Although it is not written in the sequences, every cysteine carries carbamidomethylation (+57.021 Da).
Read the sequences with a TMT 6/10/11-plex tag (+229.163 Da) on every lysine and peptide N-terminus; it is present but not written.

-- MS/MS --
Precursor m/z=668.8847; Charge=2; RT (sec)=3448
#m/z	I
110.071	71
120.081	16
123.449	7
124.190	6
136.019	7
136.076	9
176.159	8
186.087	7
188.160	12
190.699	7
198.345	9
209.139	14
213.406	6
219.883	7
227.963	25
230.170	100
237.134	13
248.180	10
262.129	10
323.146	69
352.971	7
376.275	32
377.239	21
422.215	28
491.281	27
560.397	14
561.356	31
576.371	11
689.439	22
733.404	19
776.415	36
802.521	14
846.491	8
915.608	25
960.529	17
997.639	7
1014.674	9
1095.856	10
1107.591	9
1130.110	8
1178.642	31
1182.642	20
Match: FNLGDGQK (0.99)
Mods: only the fixed ones
Chemical formula: C54[13C]8H99N13[15N]2O17
Theoretical neutral mass: 1335.7552 Da
Share of listed intensity explained: 39%
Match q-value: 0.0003
Measured neutral mass: 1335.755 Da
Order taken from the database: G4-D5, G6-Q7
Annotated peaks:
120.08: F immonium
230.17: whole tag
376.28: y1+
377.24: b1+
491.28: b2+
561.36: y3+
576.37: a3+
733.40: y5+
776.42: b5+
846.49: y6+
960.53: y7+

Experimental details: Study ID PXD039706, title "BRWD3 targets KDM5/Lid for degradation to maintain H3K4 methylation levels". The sample was obtained from Drosophila melanogaster. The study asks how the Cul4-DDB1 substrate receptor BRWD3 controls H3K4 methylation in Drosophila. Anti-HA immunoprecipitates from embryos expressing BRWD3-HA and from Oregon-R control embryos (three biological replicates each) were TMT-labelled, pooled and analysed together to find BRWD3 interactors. Experimental condition: material: embryos; time: 18-24 h after egg laying; extract: anti-HA immunoprecipitation; mixed conditions: BRWD3-HA IP and Oregon-R control IP, 3 replicates each. The protease here was trypsin. The fragmentation method was HCD, and the measurements were made on Orbitrap Fusion.